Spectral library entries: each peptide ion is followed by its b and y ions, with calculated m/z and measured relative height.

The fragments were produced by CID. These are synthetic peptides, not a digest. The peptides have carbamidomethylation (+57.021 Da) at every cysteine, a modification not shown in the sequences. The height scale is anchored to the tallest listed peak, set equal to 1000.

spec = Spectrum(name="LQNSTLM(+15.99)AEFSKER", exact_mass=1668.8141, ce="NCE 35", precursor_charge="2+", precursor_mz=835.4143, productMz=[242.150, 304.162, 356.193, 432.257, 443.225, 507.240, 519.289, 544.273, 614.306, 657.357, 657.822, 666.357, 683.837, 714.843, 748.359, 778.872, 795.400, 804.392, 866.437, 875.429, 1004.472, 1013.472, 1126.556, 1151.540, 1227.604, 1238.572, 1314.636, 1366.667, 1428.679, 1495.710], intensity=[36, 64, 43, 89, 36, 25, 195, 36, 20, 107, 107, 358, 83, 714, 35, 86, 444, 1000, 331, 28, 64, 311, 282, 17, 143, 23, 133, 57, 195, 87], ion=["b2", "y2", "b3", "y3", "b4", "y8^2", "y4", "b5", "y10^2", "b6", "y11^2", "y5", "b12^2", "y12^2", "b13^2", "y13^2", "y6", "b7", "y7", "b8", "b9", "y8", "y9", "b10", "y10", "b11", "y11", "b12", "y12", "b13"])

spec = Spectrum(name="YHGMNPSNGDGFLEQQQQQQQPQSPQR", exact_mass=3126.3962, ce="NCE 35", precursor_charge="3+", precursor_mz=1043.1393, productMz=[301.130, 302.121, 303.178, 308.164, 356.690, 358.151, 394.163, 400.230, 451.185, 487.262, 489.191, 603.234, 615.321, 639.254, 695.796, 700.287, 712.374, 740.866, 760.317, 787.319, 804.896, 824.346, 840.432, 869.417, 888.376, 901.362, 952.405, 958.384, 968.491, 999.493, 1016.434, 1073.411, 1085.517, 1096.549, 1114.028, 1130.432, 1144.493, 1171.049, 1208.522, 1214.565, 1224.608, 1257.049, 1263.092, 1277.500, 1321.078, 1352.667, 1364.594, 1385.634, 1390.584, 1477.150, 1480.725, 1482.674, 1519.627, 1608.784, 1647.686, 1775.744, 1850.910, 1903.803, 1997.979], intensity=[40, 7, 4, 5, 20, 16, 14, 111, 10, 126, 28, 76, 30, 3, 6, 29, 1000, 40, 35, 31, 100, 52, 201, 49, 53, 83, 97, 58, 224, 84, 109, 79, 20, 129, 21, 30, 232, 41, 746, 16, 99, 42, 121, 45, 78, 89, 171, 3, 48, 17, 47, 11, 36, 5, 9, 12, 5, 15, 10], ion=["b2", "b5^2", "y2", "y5^2", "y6^2", "b3", "b7^2", "y3", "b8^2", "y4", "b4", "b5", "y5", "b12^2", "b13^2", "b6", "y6", "y12^2", "b14^2", "b7", "y13^2", "b15^2", "y7", "y14^2", "b16^2", "b8", "b17^2", "b9", "y8", "y16^2", "b18^2", "b10", "y18^2", "y9", "y19^2", "b11", "b20^2", "y20^2", "b21^2", "y21^2", "y10", "b22^2", "y22^2", "b12", "b23^2", "y11", "b24^2", "y24^2", "b13", "b26^2", "y12", "y26^2", "b14", "y13", "b15", "b16", "y15", "b17", "y16"])

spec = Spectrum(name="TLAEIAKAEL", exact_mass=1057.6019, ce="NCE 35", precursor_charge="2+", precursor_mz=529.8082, productMz=[215.139, 261.145, 286.176, 322.703, 332.182, 364.221, 387.224, 415.219, 422.742, 460.277, 464.261, 479.284, 599.340, 644.398, 727.435, 773.440, 798.472, 844.477, 927.515, 957.562], intensity=[320, 39, 154, 3, 58, 4, 26, 241, 104, 230, 644, 17, 178, 315, 96, 253, 142, 1000, 586, 6], ion=["b2", "y2", "b3", "y6^2", "y3", "b7^2", "y7^2", "b4", "y8^2", "y4", "b9^2", "y9^2", "b6", "y6", "b7", "y7", "b8", "y8", "b9", "y9"])

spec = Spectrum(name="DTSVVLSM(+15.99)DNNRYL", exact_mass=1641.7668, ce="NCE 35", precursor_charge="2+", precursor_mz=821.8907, productMz=[295.165, 304.114, 403.182, 451.266, 471.211, 502.251, 514.727, 565.309, 571.269, 615.335, 620.803, 670.337, 674.812, 679.352, 702.367, 713.853, 756.343, 764.377, 794.379, 849.402, 941.415, 964.429, 1028.447, 1078.472, 1141.531, 1192.515, 1240.599, 1339.667, 1348.616, 1426.699, 1511.679], intensity=[147, 12, 87, 146, 11, 211, 4, 123, 38, 270, 42, 68, 769, 95, 77, 93, 1000, 45, 228, 68, 192, 76, 818, 87, 490, 108, 260, 10, 392, 5, 6], ion=["y2", "b3", "b4", "y3", "y7^2", "b5", "y8^2", "y4", "y9^2", "b6", "y10^2", "y11^2", "b12^2", "y5", "b7", "y12^2", "b13^2", "y13^2", "y6", "b8", "y7", "b9", "y8", "b10", "y9", "b11", "y10", "y11", "b12", "y12", "b13"])

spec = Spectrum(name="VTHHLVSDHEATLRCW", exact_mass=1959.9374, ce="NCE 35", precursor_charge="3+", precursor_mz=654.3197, productMz=[201.123, 205.097, 238.124, 261.118, 338.182, 344.200, 365.128, 368.184, 403.703, 445.230, 475.241, 513.759, 521.229, 536.753, 578.281, 594.267, 613.799, 634.313, 637.783, 664.323, 687.317, 687.394, 720.865, 735.361, 743.859, 774.426, 798.916, 806.398, 812.388, 878.931, 880.918, 889.453, 931.442, 935.440, 1026.512, 1072.499, 1155.554, 1187.526, 1226.591, 1274.558, 1327.639, 1373.627, 1486.711, 1623.770], intensity=[6, 10, 1, 1, 72, 5, 46, 8, 4, 19, 56, 245, 90, 319, 285, 23, 119, 137, 106, 32, 273, 273, 18, 360, 445, 15, 48, 540, 1000, 48, 329, 190, 28, 271, 18, 48, 1, 7, 1, 17, 1, 21, 5, 1], ion=["b2", "y1", "b4^2", "y3^2", "b3", "b6^2", "y2", "y5^2", "y6^2", "b8^2", "b4", "b9^2", "y3", "y8^2", "b10^2", "y9^2", "b11^2", "y4", "y10^2", "b12^2", "y11^2", "b6", "b13^2", "y5", "y12^2", "b7", "b14^2", "y6", "y13^2", "b15^2", "y14^2", "b8", "y15^2", "y7", "b9", "y8", "b10", "y9", "b11", "y10", "b12", "y11", "y12", "y13"])

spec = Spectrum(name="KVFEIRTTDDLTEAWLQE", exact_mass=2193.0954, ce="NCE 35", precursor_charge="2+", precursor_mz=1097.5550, productMz=[375.239, 389.203, 504.282, 575.282, 603.312, 617.366, 646.320, 710.378, 773.467, 774.899, 775.362, 810.417, 874.515, 876.410, 903.457, 910.439, 959.999, 975.562, 989.494, 1024.028, 1033.507, 1090.589, 1104.521, 1205.616, 1219.548, 1318.700, 1320.595, 1419.748, 1421.643, 1548.790, 1577.744, 1619.828, 1690.828, 1805.907, 1819.871, 1918.991, 1966.939], intensity=[11, 24, 14, 71, 15, 30, 45, 18, 69, 45, 36, 163, 42, 47, 527, 38, 778, 48, 62, 1000, 106, 78, 7, 302, 13, 155, 13, 102, 19, 243, 45, 278, 54, 179, 17, 105, 13], ion=["b3", "y3", "b4", "y4", "b10^2", "b5", "y5", "b12^2", "b6", "b13^2", "y6", "b14^2", "b7", "y7", "b15^2", "y15^2", "b16^2", "b8", "y8", "b17^2", "y17^2", "b9", "y9", "b10", "y10", "b11", "y11", "b12", "y12", "b13", "y13", "b14", "y14", "b15", "y15", "b16", "y16"])

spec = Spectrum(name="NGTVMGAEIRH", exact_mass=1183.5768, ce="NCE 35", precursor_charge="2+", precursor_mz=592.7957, productMz=[172.072, 273.119, 312.178, 313.174, 341.685, 372.188, 407.205, 425.262, 456.740, 503.228, 507.263, 515.261, 535.774, 554.305, 560.250, 625.342, 631.287, 682.363, 760.329, 813.404, 873.413, 912.472, 1013.520, 1029.515, 1070.541], intensity=[9, 94, 134, 24, 15, 56, 47, 201, 131, 59, 174, 86, 173, 212, 31, 138, 19, 1000, 41, 969, 35, 413, 39, 439, 2], ion=["b2", "b3", "y2", "y5^2", "y6^2", "b4", "y7^2", "y3", "y8^2", "b5", "y9^2", "b10^2", "y10^2", "y4", "b6", "y5", "b7", "y6", "b8", "y7", "b9", "y8", "y9", "b10", "y10"])

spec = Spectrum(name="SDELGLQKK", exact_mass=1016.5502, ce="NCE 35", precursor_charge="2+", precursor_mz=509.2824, productMz=[147.113, 203.066, 275.208, 287.190, 332.109, 343.732, 403.266, 408.253, 436.230, 445.193, 465.766, 502.214, 516.350, 573.372, 615.298, 686.456, 743.357, 815.499, 871.452, 930.525], intensity=[40, 267, 81, 20, 433, 76, 112, 985, 10, 148, 244, 50, 77, 1000, 72, 520, 77, 216, 85, 10], ion=["y1", "b2", "y2", "y5^2", "b3", "y6^2", "y3", "y7^2", "b8^2", "b4", "y8^2", "b5", "y4", "y5", "b6", "y6", "b7", "y7", "b8", "y8"])

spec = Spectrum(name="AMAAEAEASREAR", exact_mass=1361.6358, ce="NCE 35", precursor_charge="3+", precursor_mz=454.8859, productMz=[175.119, 203.085, 246.156, 266.154, 274.122, 309.670, 345.159, 345.188, 375.199, 409.709, 445.228, 474.202, 494.729, 509.749, 545.239, 545.268, 559.251, 580.786, 594.769, 618.332, 646.307, 674.281, 689.369, 745.319, 818.411, 832.351, 988.452], intensity=[55, 69, 5, 1, 21, 3, 16, 16, 2, 9, 23, 5, 2, 44, 108, 108, 3, 1000, 1, 1, 25, 1, 1, 1, 1, 1, 1], ion=["y1", "b2", "y2", "y4^2", "b3", "y5^2", "b4", "y6^2", "y3", "y7^2", "y8^2", "b5", "b10^2", "y9^2", "b6", "y10^2", "b11^2", "y11^2", "b12^2", "y5", "y12^2", "b7", "y6", "b8", "y7", "b9", "b10"])

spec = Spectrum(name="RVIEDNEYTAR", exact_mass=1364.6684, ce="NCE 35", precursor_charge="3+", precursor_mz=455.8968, productMz=[174.106, 175.119, 185.134, 246.156, 249.655, 255.637, 256.177, 307.169, 320.158, 347.204, 364.190, 369.261, 377.180, 428.712, 434.693, 498.303, 499.215, 510.243, 510.267, 555.757, 560.767, 596.286, 605.291, 613.330, 639.310, 727.373, 753.353, 856.416, 868.380, 997.422, 1019.479, 1110.506, 1120.527, 1191.564, 1209.575], intensity=[5, 34, 3, 118, 13, 189, 189, 14, 26, 670, 74, 150, 51, 881, 50, 125, 40, 1000, 1000, 5, 46, 9, 1, 94, 92, 111, 8, 123, 3, 1, 2, 2, 2, 2, 3], ion=["y3^2", "y1", "b3^2", "y2", "b4^2", "y4^2", "b2", "b5^2", "y5^2", "y3", "b6^2", "b3", "y6^2", "b7^2", "y7^2", "b4", "y8^2", "b8^2", "y4", "y9^2", "b9^2", "b10^2", "y10^2", "b5", "y5", "b6", "y6", "b7", "y7", "y8", "b8", "y9", "b9", "b10", "y10"])

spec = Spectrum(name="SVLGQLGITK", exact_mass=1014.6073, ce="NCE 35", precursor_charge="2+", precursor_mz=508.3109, productMz=[147.113, 248.160, 300.192, 357.213, 358.719, 361.245, 415.261, 418.266, 464.795, 485.272, 531.350, 598.356, 655.377, 659.409, 716.430, 768.461, 829.514, 869.509, 928.583], intensity=[1, 132, 176, 37, 5, 71, 28, 203, 18, 49, 157, 85, 40, 115, 781, 94, 1000, 53, 1], ion=["y1", "y2", "b3", "b4", "y7^2", "y3", "y8^2", "y4", "y9^2", "b5", "y5", "b6", "b7", "y6", "y7", "b8", "y8", "b9", "y9"])